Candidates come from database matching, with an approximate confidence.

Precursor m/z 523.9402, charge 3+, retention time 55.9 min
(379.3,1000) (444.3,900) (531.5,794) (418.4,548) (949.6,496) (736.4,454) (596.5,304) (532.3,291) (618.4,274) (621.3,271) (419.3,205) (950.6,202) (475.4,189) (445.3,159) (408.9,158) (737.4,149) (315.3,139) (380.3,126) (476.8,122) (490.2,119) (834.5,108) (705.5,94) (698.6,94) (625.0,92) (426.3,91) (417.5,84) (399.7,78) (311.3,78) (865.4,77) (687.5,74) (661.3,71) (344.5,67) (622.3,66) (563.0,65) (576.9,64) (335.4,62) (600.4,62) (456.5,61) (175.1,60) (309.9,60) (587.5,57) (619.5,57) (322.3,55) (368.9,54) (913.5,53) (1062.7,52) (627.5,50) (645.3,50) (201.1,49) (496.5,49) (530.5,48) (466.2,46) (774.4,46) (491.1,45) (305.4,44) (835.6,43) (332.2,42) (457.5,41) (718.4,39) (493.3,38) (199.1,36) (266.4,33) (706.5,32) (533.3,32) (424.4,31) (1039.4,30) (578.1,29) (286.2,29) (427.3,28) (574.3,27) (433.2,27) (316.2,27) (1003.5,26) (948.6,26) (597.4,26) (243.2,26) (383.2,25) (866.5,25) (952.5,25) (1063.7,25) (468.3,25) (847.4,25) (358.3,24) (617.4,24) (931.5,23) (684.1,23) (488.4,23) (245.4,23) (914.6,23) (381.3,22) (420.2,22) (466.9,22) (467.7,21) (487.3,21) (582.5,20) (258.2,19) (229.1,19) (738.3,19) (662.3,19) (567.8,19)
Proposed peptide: (+304.21)-LLSSEDIEGM(+15.99)R
Probability: 0.99
Runners-up: -
Chemical formula: C58[13C]7H112N17[15N]O24S
Theoretical neutral mass: 1568.8023 Da
Precursor error: -2.2 ppm
Explained intensity: 67%
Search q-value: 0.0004
Order taken from the database: none
Ion assignments: 379.3 y3, 531.5 b2, 418.4 b1, 949.6 b6, 736.4 y6, 596.5 b8^2, 532.3 b2 M+1, 618.4 b3, 621.3 y5, 419.3 b1 M+1, 950.6 b6 M+1, 475.4 b6^2, 408.9 b5-18^2, 737.4 y6 M+1, 380.3 y3 M+1, 476.8 y8^2, 490.2 y4-18, 834.5 b5, 705.5 b4, 698.6 b10^2, 625.0 b9^2, 865.4 y7, 687.5 b4-18, 622.3 y5 M+1, 576.9 y10^2, 600.4 b3-18, 175.1 y1, 619.5 b3 M+1, 322.3 y2, 1062.7 b7, 491.1 y4-18 M+1, 835.6 b5 M+1, 706.5 b4 M+1, 1039.4 y9, 433.2 y7^2, 866.5 y7 M+1, 952.5 y8, 1063.7 b7 M+1

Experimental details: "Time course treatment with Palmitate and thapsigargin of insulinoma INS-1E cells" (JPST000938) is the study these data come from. This one is from Rattus rattus. Rat INS-1E insulinoma cells were treated with palmitate or thapsigargin over a time course (0, 4, 16, 24 h) in biological duplicate, each set labelled with iTRAQ 8-plex. The study maps the beta-cell proteome response to lipotoxicity and ER stress. The protease here was trypsin. Instrument = LTQ Orbitrap Velos; fragmentation = CID. MS2 resolution: low (0.5 m/z tolerance).